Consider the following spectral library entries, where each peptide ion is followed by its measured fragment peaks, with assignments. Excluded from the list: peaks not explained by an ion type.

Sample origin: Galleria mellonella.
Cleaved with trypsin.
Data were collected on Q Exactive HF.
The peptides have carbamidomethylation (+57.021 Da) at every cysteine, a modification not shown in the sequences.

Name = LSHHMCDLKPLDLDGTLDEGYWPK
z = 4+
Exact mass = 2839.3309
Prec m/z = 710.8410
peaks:
[244.17:1.00] y2
[894.40:0.88] y7
[326.17:0.61] internal PLD
[650.33:0.48] y5
[994.43:0.40] b8
[881.34:0.40] b7
[779.37:0.37] y6
[430.25:0.35] y3
[1007.48:0.23] y8
[1122.52:0.21] b9
[475.24:0.20] b4
[226.16:0.19] y2-H2O
[606.29:0.17] b5
[338.18:0.17] b3
[724.85:0.17] b12++ iso1
[447.25:0.16] a4
[302.10:0.16] internal DEG
[465.16:0.15] internal DEGY
[724.35:0.14] b12++
[439.26:0.13] internal PLDL
[908.43:0.13] b16-H2O++
[201.12:0.13] b2
[554.28:0.12] internal PLDLD
[229.12:0.12] b4-H2O++
[245.08:0.12] internal DE
[211.14:0.11] internal PL
[780.89:0.11] b13++
[320.17:0.10] b3-H2O
[544.17:0.09] internal HMCD
[966.43:0.09] a8
[666.83:0.09] b11++
[766.31:0.08] b6
[593.31:0.08] y4
[867.41:0.08] b15++ iso1
[441.17:0.08] b7++
[217.08:0.08] internal DE-CO
[876.39:0.07] y7-H2O
[917.43:0.07] b16++
[866.91:0.07] b15++
[838.40:0.07] b14++
[611.31:0.07] internal PLDLDG
Match confidence: 0.99

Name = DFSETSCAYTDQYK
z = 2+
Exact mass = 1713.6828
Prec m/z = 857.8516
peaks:
[235.11:1.00] a2
[1135.47:0.50] y9
[1236.52:0.43] y10
[654.31:0.40] y5
[817.38:0.39] y6
[888.41:0.37] y7
[332.13:0.35] b3-H2O
[263.10:0.33] b2
[1048.44:0.33] y8
[217.08:0.22] internal SE
[553.26:0.21] y4
[310.18:0.18] y2
[350.13:0.18] b3
[438.23:0.16] y3
[461.17:0.16] b4-H2O
[421.21:0.15] y3-NH3
[300.12:0.13] internal SET-H2O
[1365.55:0.11] y11
[318.13:0.11] internal SET
[1452.59:0.11] y12
[420.23:0.09] y3-H2O
[345.14:0.09] internal TDQ
[508.21:0.06] internal YTDQ
[395.14:0.05] internal CAY
[245.09:0.05] b2-H2O
[479.18:0.04] b4
[649.24:0.04] b6-H2O
[580.23:0.04] b5
[248.07:0.04] internal SC
[1347.56:0.04] y11-H2O
[562.22:0.04] b5-H2O
[637.29:0.04] y5-NH3
[482.17:0.04] internal SCAY
[717.80:0.04] y12-H2O++
Match confidence: 0.99

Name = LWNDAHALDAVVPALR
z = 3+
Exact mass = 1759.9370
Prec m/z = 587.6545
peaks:
[456.29:1.00] y4
[555.36:0.35] y5
[725.47:0.31] y7
[1024.62:0.30] y10
[840.49:0.30] y8
[953.58:0.26] y9
[272.18:0.22] a2
[808.36:0.18] b7
[1107.51:0.15] b10
[228.65:0.14] y4++
[300.17:0.13] b2
[737.33:0.12] b6
[654.43:0.12] y6
[439.27:0.12] y4-NH3
[438.17:0.12] internal NDAH
[1036.49:0.11] b9
[209.10:0.10] internal AH
[731.39:0.10] y14++
[359.24:0.10] y3
[581.84:0.08] y11++ iso1
[1206.60:0.07] b11
[581.34:0.06] y11++
[921.44:0.06] b8
[282.18:0.06] internal PAL
[554.27:0.06] b10++
[280.14:0.06] internal AHA
[230.08:0.05] internal ND
[288.20:0.05] y2
[271.18:0.05] y2-NH3
[518.75:0.04] b9++
[824.43:0.04] y15++
Match confidence: 0.99